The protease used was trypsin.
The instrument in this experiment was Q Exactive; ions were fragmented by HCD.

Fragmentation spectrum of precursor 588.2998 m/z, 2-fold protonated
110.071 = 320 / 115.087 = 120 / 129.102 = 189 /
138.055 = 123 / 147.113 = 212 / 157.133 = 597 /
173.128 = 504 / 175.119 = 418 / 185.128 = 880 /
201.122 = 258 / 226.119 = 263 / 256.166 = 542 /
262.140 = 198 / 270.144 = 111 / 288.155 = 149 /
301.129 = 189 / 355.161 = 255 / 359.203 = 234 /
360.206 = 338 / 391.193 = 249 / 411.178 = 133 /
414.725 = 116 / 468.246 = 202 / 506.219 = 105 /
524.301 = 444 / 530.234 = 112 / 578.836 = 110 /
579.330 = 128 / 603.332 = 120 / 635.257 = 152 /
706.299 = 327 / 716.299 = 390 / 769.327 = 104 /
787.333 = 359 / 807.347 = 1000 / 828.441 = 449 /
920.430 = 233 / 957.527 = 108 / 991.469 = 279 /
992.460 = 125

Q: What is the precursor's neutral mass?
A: 1174.585 Da, where the mass equals 2 times (m/z − 1.00728).

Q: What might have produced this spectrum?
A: LAAITAQ[Deamidated]DSER
Confidence in the match: 99%
Close rivals: none in contention

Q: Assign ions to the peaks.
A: 807.347 [y7] | 185.128 [b2] | 157.133 [a2] | 256.166 [b3] | 175.119 [y1] | 706.299 [y6] | 991.469 [y9] | 391.193 [y3] | 920.430 [y8] | 635.257 [y5] | 506.219 [y4]

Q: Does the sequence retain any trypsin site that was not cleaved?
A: It has none.

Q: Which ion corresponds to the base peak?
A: The signal at m/z 807.347 is annotated y7: the last 7 residues (TAQDSER), charge 1+.